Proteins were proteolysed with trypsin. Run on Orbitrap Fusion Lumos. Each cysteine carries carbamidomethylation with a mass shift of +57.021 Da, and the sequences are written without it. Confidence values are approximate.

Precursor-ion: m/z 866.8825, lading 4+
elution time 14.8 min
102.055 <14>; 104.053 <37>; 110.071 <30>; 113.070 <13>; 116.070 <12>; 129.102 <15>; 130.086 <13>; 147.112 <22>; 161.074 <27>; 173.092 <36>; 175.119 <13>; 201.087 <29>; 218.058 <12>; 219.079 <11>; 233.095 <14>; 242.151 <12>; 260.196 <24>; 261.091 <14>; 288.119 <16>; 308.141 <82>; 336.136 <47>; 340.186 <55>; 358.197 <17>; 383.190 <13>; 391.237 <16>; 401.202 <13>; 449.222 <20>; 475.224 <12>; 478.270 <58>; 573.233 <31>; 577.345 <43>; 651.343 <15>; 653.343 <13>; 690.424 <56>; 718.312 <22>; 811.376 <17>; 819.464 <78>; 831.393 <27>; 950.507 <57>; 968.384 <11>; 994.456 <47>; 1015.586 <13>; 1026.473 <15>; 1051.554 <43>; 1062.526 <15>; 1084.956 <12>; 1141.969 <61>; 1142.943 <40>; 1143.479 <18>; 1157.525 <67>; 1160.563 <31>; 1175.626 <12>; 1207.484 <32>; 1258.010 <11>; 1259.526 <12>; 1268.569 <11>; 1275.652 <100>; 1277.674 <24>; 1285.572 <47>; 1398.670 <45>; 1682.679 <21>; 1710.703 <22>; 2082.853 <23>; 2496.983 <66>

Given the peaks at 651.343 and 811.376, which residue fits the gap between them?
The residue matching the gap of 160.033 is cysteine (C) with carbamidomethylation, residue mass 160.031.

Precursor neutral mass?
3463.501 Da, obtained as 4 × (m/z − 1.00728).

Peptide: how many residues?
The peptide has 30 residues.

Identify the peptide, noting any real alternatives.
AESLIHCSQCENSGHPSCLDMTMELVSMIK (almost certain, 99%)

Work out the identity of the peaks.
147.112	y1
260.196	y2
391.237	y3
478.270	y4
577.345	y5
690.424	y6
819.464	y7
950.507	y8
1051.554	y9
201.087	b2
288.119	b3
401.202	b4
651.343	b6
811.376	b7
1026.473	b9
1710.703	b15
1141.969	b20++
1207.484	b21++
1258.010	b22++
129.102	y1-H2O
130.086	y1-NH3
383.190	b4-H2O
2496.983	b22-H2O
173.092	a2
219.079	SM internal
233.095	MT internal
261.091	ME internal
475.224	TMEL internal
573.233	PSCLD internal
102.055	Imm-E
104.053	Imm-M
110.071	Imm-H

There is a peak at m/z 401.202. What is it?
The identity of the m/z 401.202 peak is b4: the first 4 residues (AESL), charge 1+.

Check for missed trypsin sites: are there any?
There are none.

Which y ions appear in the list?
y1, y2, y3, y4, y5, y6, y7, y8 and y9.

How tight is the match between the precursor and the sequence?
The error is 0.0 ppm, given a calculated m/z of 866.8825.